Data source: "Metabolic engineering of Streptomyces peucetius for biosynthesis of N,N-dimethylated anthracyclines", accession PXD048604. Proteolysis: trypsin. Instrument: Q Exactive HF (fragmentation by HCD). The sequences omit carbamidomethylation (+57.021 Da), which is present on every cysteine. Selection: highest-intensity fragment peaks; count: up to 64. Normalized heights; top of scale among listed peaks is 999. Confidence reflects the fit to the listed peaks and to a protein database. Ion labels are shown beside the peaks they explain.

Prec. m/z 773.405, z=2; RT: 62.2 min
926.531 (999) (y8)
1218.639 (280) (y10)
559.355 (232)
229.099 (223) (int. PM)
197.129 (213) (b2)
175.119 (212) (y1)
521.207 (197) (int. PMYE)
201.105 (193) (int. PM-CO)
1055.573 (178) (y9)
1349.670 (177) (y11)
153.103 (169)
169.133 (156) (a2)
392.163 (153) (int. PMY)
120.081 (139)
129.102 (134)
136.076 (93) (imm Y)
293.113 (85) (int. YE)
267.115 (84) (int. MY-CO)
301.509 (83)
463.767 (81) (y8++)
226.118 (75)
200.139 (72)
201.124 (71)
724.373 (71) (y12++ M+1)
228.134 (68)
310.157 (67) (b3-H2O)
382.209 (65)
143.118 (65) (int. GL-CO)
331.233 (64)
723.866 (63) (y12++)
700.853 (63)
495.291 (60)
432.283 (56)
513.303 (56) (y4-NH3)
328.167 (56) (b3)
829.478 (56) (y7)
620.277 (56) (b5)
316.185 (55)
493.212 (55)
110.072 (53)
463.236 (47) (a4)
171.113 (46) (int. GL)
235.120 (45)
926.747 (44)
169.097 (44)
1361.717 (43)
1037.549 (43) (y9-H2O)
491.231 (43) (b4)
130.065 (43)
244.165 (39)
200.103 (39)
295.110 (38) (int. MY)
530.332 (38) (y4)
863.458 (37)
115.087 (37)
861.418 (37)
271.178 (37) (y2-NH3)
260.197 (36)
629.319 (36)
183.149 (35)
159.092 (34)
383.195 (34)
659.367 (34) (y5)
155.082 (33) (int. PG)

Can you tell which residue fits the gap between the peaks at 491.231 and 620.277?
The difference is 129.046, which corresponds to glutamate (E), residue mass 129.043.

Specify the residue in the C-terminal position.
Arginine, R.

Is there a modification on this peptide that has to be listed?
Modifications to report: none.

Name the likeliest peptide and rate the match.
#1 VPMYEPGLEELLR, probability 99%

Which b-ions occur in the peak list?
b2, b3, b4 and b5.

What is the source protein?
UDP-glucose 6-dehydrogenase (OGH68_13955, A0ABY6I934), residues 46 to 58.

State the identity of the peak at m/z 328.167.
The signal at m/z 328.167 is annotated b3: the first 3 residues (VPM), charge 1+.